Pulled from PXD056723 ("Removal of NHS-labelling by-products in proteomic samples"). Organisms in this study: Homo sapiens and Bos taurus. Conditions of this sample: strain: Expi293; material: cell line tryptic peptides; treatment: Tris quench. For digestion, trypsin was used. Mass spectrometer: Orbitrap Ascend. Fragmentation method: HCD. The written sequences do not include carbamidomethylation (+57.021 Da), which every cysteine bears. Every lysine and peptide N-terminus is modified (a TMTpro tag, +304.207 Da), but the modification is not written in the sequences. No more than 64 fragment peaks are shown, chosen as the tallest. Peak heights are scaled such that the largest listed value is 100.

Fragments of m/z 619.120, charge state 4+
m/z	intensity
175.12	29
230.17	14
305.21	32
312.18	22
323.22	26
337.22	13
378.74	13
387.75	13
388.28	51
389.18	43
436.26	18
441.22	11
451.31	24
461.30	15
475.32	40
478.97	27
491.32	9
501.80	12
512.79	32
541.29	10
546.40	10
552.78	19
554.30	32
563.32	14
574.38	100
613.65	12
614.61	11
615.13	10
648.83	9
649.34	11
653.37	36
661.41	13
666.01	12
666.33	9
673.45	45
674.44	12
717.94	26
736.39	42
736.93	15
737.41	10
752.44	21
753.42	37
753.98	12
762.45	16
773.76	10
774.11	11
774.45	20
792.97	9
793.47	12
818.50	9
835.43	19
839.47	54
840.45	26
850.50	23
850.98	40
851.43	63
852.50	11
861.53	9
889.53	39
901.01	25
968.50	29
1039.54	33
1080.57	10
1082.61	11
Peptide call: GLVVTDLKAESVVLEHR (confidence 0.99)
Modifications: only the fixed ones
Chemical formula: C98[13C]14H191N25[15N]4O32
Matched intensity: 46%
Cleavages seen: 14 of 16
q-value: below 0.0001
Protein match: Chitinase domain-containing protein 1 (CHID1, Q9BWS9)
Taxon: Homo sapiens
Neutral mass: 2472.451 Da
Order not shown by the fragments: G1-L2, L7-K8
Assignments: [(574.38, "b3"), (839.47, "y7"), (673.45, "b4"), (475.32, "b2"), (889.53, "b6"), (653.37, "y5"), (1039.54, "y9"), (554.30, "y4"), (305.21, "intact tag"), (175.12, "y1"), (968.50, "y8"), (717.94, "b8²⁺"), (901.01, "y13²⁺"), (850.50, "y12²⁺"), (312.18, "y2"), (752.44, "y6"), (661.41, "int DLK"), (793.47, "y11²⁺ isotope"), (852.50, "b11-H2O²⁺"), (441.22, "y3"), (614.61, "precursor-H2O⁴⁺"), (546.40, "a3"), (861.53, "b11²⁺"), (792.97, "y11²⁺")]